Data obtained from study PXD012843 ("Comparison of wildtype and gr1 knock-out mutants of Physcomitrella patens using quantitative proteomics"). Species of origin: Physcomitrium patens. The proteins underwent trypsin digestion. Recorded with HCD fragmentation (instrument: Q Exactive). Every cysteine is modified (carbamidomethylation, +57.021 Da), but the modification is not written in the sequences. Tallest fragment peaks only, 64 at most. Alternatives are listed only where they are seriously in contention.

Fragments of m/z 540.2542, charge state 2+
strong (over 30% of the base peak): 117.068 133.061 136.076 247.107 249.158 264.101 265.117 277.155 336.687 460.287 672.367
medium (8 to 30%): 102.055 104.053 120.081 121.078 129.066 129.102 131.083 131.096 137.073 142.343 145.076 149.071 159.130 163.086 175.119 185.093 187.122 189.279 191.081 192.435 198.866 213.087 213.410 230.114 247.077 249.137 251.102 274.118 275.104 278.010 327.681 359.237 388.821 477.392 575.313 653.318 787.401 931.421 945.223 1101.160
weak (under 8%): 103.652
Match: EYDPDTAIR
P(correct): 99%
Theoretical neutral mass: 1078.4931 Da
Explained intensity: 36%
Source protein: Ribosomal protein (LOC112276240, A0A2K1IIX1)
Position in protein: 136-144
Taxon: Physcomitrium patens
Fragment matches:
- 136.076: Y immonium
- 672.367: y6
- 336.687: y6 2+
- 265.117: a2
- 460.287: y4
- 575.313: y5
- 787.401: y7
- 175.119: y1
- 275.104: b2-H2O
- 327.681: y6-H2O 2+
- 102.055: a1
- 359.237: y3